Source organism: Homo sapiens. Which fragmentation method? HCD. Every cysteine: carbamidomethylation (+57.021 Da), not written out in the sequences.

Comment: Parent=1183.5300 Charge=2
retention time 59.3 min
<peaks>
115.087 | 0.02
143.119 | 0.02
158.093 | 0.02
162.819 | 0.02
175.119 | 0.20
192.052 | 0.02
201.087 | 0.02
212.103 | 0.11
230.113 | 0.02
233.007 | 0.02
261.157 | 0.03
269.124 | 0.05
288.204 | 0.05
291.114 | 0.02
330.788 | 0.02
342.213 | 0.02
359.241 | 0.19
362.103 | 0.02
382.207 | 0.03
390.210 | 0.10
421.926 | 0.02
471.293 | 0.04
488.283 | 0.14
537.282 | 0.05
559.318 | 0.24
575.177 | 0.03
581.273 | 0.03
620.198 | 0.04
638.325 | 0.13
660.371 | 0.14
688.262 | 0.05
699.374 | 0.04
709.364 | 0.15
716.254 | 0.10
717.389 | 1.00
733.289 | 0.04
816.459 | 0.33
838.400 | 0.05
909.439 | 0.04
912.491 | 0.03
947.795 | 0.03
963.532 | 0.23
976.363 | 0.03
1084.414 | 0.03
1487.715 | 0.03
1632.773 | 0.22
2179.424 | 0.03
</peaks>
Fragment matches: 158.093 [y_1-NH3] | 175.119 [y_1] | 201.087 [AE internal] | 212.103 [PN internal] | 230.113 [GTA internal] | 288.204 [y_2] | 342.213 [y_3-NH3] | 359.241 [y_3] | 488.283 [y_4] | 559.318 [y_5] | 638.325 [y_12-H2O++] | 660.371 [y_6] | 699.374 [y_7-H2O] | 717.389 [y_7] | 816.459 [y_8] | 963.532 [y_9]
Sequences that fit:
1. (ac)-GPNICCAEELGCFVGTAEALR	0.90
Molecular formula: C98H156N28O34S3
Mass error: -2.0 ppm
Bonds covered: 9 of 20
Source protein: Oxytocin-neurophysin 1 (OXT, P01178)
Organism: Homo sapiens
Neutral mass: 2365.045 Da